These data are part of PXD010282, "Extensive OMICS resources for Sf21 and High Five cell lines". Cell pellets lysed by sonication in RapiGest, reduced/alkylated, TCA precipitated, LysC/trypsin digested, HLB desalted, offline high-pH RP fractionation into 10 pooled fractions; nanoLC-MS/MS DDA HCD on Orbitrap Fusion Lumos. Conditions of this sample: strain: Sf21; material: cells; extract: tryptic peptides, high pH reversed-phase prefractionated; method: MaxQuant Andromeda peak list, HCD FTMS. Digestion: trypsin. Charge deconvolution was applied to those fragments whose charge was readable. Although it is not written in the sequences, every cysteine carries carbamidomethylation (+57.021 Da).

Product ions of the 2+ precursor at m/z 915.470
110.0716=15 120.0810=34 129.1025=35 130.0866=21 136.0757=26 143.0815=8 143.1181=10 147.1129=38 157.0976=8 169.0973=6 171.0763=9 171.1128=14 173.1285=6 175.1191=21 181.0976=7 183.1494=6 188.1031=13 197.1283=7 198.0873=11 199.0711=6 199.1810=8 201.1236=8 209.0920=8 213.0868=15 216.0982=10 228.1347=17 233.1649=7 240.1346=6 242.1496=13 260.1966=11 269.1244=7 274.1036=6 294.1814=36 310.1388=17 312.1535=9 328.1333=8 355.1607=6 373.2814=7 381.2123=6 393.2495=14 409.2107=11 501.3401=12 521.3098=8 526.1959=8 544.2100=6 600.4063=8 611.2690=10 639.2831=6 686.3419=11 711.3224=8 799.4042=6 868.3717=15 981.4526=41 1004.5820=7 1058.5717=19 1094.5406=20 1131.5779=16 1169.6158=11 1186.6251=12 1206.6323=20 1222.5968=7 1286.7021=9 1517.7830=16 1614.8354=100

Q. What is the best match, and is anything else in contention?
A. NTPPDVSDEQLLQVFK
Match confidence: almost certain, 99%

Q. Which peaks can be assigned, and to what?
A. 120.08 is Imm-F, 129.10 is y1-H2O+, 130.09 is y1-NH3+, 147.11 is y1+, 188.10 is a2+, 198.09 is b2-H2O+, 199.07 is b2-NH3+, 216.10 is b2+, 294.18 is y2+, 310.14 is internal PPD, 312.15 is internal PDV, 393.25 is y3+, 409.21 is internal PPDV, 521.31 is y4+, 611.27 is internal PPDVSD, 799.40 is y14-NH3++, 1004.58 is y8+, 1206.63 is y10+, 1517.78 is y13+, 1614.84 is y14+

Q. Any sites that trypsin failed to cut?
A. No, none.